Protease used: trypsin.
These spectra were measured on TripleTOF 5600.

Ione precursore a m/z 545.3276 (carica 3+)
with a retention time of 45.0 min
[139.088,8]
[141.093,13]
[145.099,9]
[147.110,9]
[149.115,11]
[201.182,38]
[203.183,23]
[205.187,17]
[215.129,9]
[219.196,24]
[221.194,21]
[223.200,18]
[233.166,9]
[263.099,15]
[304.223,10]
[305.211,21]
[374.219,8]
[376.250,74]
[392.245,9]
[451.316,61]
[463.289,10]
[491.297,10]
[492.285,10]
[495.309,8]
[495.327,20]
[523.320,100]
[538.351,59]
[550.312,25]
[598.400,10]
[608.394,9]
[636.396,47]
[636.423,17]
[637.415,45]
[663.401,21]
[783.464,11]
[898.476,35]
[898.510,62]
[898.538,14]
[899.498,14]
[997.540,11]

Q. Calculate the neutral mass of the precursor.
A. First m/z − 1.00728, then × 3: 1632.961 Da.

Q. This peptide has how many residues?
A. Peptide length = 9 residues.

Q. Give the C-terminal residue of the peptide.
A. Residue: lysine (K).

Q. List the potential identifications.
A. [+304.2054]-AFLFDVVSK[+304.2054]
ID confidence: 99%

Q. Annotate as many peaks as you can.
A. 305.211 whole tag, 376.250 b1+, 451.316 y1+, 495.327 a2+, 523.320 b2+, 538.351 y2+, 636.396 b3+, 637.415 y3+, 783.464 b4+, 898.510 b5+

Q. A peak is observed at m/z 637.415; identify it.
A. The annotation at m/z 637.415 is y3+, which stands for the last 3 residues (VSK), charge 1+.